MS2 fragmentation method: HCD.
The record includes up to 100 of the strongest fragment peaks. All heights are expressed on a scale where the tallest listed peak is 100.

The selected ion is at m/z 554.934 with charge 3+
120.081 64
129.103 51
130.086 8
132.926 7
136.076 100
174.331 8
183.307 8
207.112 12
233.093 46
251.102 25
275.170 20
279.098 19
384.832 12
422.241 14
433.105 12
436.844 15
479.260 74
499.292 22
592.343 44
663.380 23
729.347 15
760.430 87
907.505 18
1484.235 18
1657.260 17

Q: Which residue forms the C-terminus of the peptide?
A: Lysine, symbol K.

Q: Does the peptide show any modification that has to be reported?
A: Yes. Modification list: oxidation on M6.

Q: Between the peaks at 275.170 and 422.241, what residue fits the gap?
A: They sit 147.071 apart, and that matches phenylalanine (F) (residue mass 147.068).

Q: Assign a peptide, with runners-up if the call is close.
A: YDSDKM[+15.9949]FPALGFGAK
ID confidence: 0.99
Next best: none found

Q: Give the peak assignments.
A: 136.076 = imm. Y, 760.430 = y8, 479.260 = y5, 120.081 = imm. F, 129.103 = y1-H2O, 592.343 = y6, 251.102 = a2, 663.380 = y7, 275.170 = y3, 279.098 = b2, 907.505 = y9, 422.241 = y4, 130.086 = y1-NH3

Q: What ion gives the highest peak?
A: The peak at m/z 136.076 is imm. Y: the immonium ion of tyrosine.

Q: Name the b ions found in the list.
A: b2.

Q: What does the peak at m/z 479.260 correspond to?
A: For m/z 479.260, the assignment is y5: the last 5 residues (GFGAK), charge 1+.